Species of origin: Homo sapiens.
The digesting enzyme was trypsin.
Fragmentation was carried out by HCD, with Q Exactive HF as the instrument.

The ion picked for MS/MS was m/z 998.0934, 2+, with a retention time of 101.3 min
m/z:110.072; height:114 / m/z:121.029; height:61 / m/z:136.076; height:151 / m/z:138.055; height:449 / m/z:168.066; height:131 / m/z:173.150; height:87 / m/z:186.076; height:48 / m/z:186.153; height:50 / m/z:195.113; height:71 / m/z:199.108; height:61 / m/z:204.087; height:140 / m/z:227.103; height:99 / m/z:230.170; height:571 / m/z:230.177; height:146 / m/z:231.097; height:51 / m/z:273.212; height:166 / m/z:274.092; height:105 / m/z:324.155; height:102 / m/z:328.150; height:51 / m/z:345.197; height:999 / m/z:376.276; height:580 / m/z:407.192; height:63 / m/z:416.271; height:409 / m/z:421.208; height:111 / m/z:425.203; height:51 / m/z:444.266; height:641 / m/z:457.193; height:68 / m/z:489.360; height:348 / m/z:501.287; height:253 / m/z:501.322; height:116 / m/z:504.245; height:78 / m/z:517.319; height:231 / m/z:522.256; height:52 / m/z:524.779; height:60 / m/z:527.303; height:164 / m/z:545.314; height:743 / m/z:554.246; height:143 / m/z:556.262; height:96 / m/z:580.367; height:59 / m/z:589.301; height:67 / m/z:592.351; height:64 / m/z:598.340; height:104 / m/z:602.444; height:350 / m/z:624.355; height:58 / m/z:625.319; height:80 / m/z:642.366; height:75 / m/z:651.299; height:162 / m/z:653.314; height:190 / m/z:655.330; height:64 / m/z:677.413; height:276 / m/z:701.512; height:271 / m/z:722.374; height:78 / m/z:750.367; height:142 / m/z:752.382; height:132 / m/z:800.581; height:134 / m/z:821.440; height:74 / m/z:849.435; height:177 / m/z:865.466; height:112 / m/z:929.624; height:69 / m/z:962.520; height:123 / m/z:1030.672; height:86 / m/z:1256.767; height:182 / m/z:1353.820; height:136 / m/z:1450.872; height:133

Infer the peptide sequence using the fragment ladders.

The precursor ion at m/z 998.0934 carries charge 2+, so its neutral mass is 1994.172 Da.

The y series is read from the C-terminus and starts from water plus a proton (19.018):
y1 376.276: +357.258 = K(+229.16)
y2 489.360: +113.084 = L/I
y3 602.444: +113.084 = L/I
y4 701.512: +99.068 = V
y5 800.581: +99.069 = V
y6 929.624: +129.043 = E
y7 1030.672: +101.048 = T
y9 1256.767: +226.095 = a gap that fits E + P (order open)
y10 1353.820: +97.053 = P
y11 1450.872: +97.052 = P
From the final y ion to the full peptide (MH+): 544.31 = an open gap

b series | from N-terminus | start H+ (1.007):
b1 345.197: +344.190 = D with the terminal +229.16
b2 444.266: +99.069 = V
b3 545.314: +101.048 = T
b4 642.366: +97.052 = P

These singly charged ions give only part of the sequence: (+229.16)-DVTPP[gap 226.095]TEVVLLK(+229.16). Mass does not tell L from I, so L stands for either.

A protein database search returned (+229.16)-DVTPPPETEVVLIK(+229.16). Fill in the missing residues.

226.095 = PE (calculated 226.095)
Calculated mass 1994.171 Da; observed 1994.172 Da.

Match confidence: 0.99
Annotation:
y1	376.28
y2	489.36
y3	602.44
y4	701.51
y5	800.58
y6	929.62
y7	1030.67
y9	1256.77
y10	1353.82
y10++	677.41
y11	1450.87
b1	345.20
b2	444.27
b3	545.31
b4	642.37
b3-H2O	527.30
b4-H2O	624.36
a2	416.27
a3	517.32
internal PP	195.11
internal TP	199.11
internal PE	227.10
internal ET	231.10
internal PPE	324.16
internal PET	328.15
internal PPPE	421.21
internal PPET	425.20
internal PETE	457.19
internal PPPET	522.26
internal PPETE	554.25
internal PETEV	556.26
internal PPPETE	651.30
internal PPETEV	653.31
internal PETEVV	655.33
cleaved tag	230.17